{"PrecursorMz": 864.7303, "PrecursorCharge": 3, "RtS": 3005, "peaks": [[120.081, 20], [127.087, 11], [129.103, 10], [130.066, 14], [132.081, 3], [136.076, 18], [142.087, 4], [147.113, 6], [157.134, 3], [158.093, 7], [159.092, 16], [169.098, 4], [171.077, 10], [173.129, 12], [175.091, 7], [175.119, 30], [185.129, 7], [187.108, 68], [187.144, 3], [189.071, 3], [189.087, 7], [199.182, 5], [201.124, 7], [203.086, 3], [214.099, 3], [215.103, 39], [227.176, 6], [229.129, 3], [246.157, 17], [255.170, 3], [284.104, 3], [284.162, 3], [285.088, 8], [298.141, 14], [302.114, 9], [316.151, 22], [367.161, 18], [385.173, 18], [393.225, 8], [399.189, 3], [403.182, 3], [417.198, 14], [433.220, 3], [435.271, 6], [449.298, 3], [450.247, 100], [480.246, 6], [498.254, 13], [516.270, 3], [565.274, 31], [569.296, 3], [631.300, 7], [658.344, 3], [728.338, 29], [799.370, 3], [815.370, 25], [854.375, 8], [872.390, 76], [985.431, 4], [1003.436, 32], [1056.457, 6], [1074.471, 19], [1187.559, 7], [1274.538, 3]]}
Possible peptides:
  DVTSLDWNSDGTLLAMGSYDGFAR picked at isotope +1 - 90%
PTMs: none
Monoisotopic mass: 2590.1646 Da
Matched intensity: 86%
Bond coverage: 16 of 23
Organism: Homo sapiens
Measured neutral mass: 2591.169 Da (M+1 peak)
Order taken from the database: D1-V2, W7-L13
Ions assigned:
y1 175.12
y2 246.16
y3 393.23
y4 450.25
y5 565.27
y6 728.34
y7 815.37
y8 872.39
y9 1003.44
y10 1074.47
y11 1187.56
b2 215.10
b3 316.15
b4 403.18
b5 516.27
b6 631.30
y1-NH3 158.09
y2-NH3 229.13
y4-NH3 433.22
y8-H2O 854.38
y10-H2O 1056.46
b3-H2O 298.14
b4-H2O 385.17
b5-H2O 498.25
b7-H2O 799.37
a2 187.11
int. LA-CO 157.13
int. TS-H2O 171.08
int. VT-CO 173.13
int. AM-CO 175.09
int. LA 185.13
int. MG 189.07
int. TS 189.09
int. LL-CO 199.18
int. VT 201.12
int. AM 203.09
int. LL 227.18
int. DW 302.11
int. TSLD 417.20
imm. F 120.08
imm. Y 136.08
imm. W 159.09

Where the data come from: Sample species: Homo sapiens. Enzyme: trypsin. Note that fragmentation was by HCD.